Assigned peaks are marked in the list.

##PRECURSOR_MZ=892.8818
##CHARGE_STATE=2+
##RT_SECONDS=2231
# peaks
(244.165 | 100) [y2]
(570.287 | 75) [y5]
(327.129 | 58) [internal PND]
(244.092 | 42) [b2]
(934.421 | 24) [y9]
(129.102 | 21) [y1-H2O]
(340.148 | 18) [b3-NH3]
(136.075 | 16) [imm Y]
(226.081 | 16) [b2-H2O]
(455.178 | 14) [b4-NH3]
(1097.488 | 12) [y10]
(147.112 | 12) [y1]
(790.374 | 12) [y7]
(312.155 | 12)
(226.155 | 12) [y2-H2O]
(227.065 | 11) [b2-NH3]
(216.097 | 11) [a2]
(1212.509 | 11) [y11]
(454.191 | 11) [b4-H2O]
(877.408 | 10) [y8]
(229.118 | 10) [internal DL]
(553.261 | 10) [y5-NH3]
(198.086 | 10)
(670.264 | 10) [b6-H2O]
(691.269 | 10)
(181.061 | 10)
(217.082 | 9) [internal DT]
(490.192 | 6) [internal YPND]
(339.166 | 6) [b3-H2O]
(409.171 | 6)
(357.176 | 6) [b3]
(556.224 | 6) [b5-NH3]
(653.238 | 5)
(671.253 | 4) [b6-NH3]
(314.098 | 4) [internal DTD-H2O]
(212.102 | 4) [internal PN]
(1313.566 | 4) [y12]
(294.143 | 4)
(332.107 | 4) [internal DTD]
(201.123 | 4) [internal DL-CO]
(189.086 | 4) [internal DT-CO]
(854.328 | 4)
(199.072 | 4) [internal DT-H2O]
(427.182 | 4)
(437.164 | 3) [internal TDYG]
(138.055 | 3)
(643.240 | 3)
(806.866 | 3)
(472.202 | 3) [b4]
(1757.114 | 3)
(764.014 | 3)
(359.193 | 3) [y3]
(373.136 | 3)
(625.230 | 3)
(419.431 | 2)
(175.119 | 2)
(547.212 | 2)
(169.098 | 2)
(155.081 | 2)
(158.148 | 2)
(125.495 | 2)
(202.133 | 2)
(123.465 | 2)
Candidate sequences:
1) QDLDTDYGSGYPNDPK - almost certain, 99%
Chemical formula: C76H109N19O31 | Monoisotopic mass: 1783.7537 Da | Intensity explained: 85%

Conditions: Organism of origin: Homo sapiens. Conditions of this sample: clinical group: rheumatoid arthritis; material: CD14+ monocytes; treatment: tocilizumab; time: 4 months; method: LC-MS/MS Q Exactive. Fragmentation was carried out by HCD.